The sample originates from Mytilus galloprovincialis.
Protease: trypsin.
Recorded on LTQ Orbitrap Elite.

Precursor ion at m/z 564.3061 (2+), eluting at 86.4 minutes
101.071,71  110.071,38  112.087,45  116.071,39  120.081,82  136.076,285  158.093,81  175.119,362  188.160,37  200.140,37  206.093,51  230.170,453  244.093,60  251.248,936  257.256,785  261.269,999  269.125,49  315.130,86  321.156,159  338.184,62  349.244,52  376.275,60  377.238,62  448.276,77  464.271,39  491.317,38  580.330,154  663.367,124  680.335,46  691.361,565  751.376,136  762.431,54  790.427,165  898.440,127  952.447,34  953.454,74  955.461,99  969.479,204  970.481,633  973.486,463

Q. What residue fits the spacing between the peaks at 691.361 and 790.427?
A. The spacing of 99.066 matches valine (V), whose residue mass is 99.068.

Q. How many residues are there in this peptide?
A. 7 residues.

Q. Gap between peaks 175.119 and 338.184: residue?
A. Difference 163.065, in line with tyrosine (Y) (residue mass 163.063).

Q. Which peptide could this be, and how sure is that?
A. [+229.1629]-FADQVYR
Conf.: 0.95

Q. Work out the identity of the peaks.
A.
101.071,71 [imm(Q)]  110.071,38 [?]  112.087,45 [imm(R-17)]  116.071,39 [?]  120.081,82 [imm(F)]  136.076,285 [imm(Y)]  158.093,81 [y1-17]  175.119,362 [y1]  188.160,37 [?]  200.140,37 [?]  206.093,51 [?]  230.170,453 [whole tag]  244.093,60 [?]  251.248,936 [?]  257.256,785 [?]  261.269,999 [?]  269.125,49 [?]  315.130,86 [internal ADQ]  321.156,159 [y2-17]  338.184,62 [y2]  349.244,52 [a1]  376.275,60 [?]  377.238,62 [b1]  448.276,77 [b2]  464.271,39 [?]  491.317,38 [?]  580.330,154 [?]  663.367,124 [a4]  680.335,46 [y5]  691.361,565 [b4]  751.376,136 [y6]  762.431,54 [a5]  790.427,165 [b5]  898.440,127 [?]  952.447,34 [?]  953.454,74 [?]  955.461,99 [?]  969.479,204 [?]  970.481,633 [?]  973.486,463 [?]